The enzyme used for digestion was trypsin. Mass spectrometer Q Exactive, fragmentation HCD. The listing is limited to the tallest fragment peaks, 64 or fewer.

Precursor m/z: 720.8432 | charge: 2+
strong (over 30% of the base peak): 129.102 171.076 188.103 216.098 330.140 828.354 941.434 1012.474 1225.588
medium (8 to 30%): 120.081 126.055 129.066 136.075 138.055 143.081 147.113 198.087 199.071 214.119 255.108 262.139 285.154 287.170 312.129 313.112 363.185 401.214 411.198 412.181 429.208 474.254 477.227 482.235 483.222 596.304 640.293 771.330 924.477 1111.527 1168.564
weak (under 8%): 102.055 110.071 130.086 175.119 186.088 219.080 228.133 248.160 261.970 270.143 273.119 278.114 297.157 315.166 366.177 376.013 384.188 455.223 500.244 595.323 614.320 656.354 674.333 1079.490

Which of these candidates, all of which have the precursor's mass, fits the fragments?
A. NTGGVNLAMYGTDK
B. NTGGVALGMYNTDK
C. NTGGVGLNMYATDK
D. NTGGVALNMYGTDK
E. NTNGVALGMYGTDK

The answer is NTGGVALGMYNTDK, option B. Matched b and y ions by option: 11 for A, 16 for B, 11 for C, 14 for D and 8 for E.

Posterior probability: 99%
Peak identities: 216.098 (b2) | 828.354 (y7) | 1012.474 (y9) | 188.103 (a2) | 330.140 (b4) | 1225.588 (y12) | 941.434 (y8) | 129.102 (y1-H2O) | 640.293 (y5) | 401.214 (a5) | 483.222 (b6-NH3) | 1168.564 (y11) | 312.129 (b4-H2O) | 477.227 (y4) | 313.112 (b4-NH3) | 147.113 (y1) | 411.198 (b5-H2O) | 198.087 (b2-H2O) | 771.330 (y6) | 136.075 (Y immonium) | 412.181 (b5-NH3) | 482.235 (b6-H2O) | 363.185 (y3) | 199.071 (b2-NH3) | 285.154 (internal GGVA) | 214.119 (internal GGV) | 596.304 (b7-NH3) | 255.108 (b3-H2O) | 429.208 (b5) | 262.139 (y2) | 315.166 (internal TGGV) | 130.086 (y1-NH3) | 273.119 (b3) | 500.244 (b6) | 228.133 (internal GVA) | 595.323 (b7-H2O) | 278.114 (internal YN)